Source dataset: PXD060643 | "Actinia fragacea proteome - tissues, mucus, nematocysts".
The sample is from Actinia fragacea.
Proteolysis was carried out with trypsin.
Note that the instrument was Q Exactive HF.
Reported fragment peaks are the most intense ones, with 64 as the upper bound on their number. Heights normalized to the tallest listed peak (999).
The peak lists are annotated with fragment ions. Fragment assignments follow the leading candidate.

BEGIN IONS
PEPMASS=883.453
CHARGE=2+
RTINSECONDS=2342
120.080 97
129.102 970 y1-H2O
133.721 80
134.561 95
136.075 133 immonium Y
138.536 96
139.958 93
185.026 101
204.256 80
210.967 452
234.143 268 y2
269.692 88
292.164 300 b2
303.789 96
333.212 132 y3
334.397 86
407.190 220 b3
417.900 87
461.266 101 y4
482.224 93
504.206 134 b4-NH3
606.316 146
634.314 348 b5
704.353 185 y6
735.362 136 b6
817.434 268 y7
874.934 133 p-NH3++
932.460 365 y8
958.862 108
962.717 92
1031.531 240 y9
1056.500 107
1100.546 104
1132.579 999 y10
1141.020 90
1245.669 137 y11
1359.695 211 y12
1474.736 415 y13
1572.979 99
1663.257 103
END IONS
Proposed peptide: YKDNITVDLENQVSK
Probability correct: 99%
Modifications: none | Formula: C76H124N20O28 | Calculated mass: 1764.8894 Da | Backbone bonds with an ion: 11 of 14 | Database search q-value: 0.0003 | Measured neutral mass: 1764.891 Da | Residues whose order the peaks leave open: Y1-K2, E10-N11, S14-K15